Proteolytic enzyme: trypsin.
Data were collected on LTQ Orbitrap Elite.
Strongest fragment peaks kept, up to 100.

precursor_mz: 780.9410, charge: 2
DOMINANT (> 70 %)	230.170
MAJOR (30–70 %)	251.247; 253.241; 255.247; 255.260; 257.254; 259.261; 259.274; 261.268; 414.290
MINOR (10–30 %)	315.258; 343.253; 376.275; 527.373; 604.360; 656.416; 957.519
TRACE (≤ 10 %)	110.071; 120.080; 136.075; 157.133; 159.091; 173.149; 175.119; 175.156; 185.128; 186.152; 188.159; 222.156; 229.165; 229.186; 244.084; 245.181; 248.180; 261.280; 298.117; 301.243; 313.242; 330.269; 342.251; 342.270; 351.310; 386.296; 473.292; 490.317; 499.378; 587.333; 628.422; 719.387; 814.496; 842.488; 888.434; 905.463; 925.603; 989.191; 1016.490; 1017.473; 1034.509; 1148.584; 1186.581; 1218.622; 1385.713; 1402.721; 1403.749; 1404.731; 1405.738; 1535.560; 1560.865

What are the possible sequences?
(+229.16)-LAIEWDNNK(+229.16), very strong

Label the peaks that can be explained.
cleaved tag 230.170
b2 414.290
b1 343.253
a1 315.258
b4 656.416
y3 604.360
b3 527.373
y1 376.275
b6 957.519
y4 719.387
y5 905.463
a2 386.296
y2 490.317
a3 499.378
a4 628.422
y6 1034.509
precursor 1560.865
y8 1218.622
W immonium 159.091
y2-NH3 473.292
y3-NH3 587.333
a5 814.496
y6-H2O 1016.490
b5 842.488
y6-NH3 1017.473
y5-NH3 888.434

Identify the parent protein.
Carboxypeptidase D (MGAL_10B083876, A0A8B6FJR5), residues 115 to 123.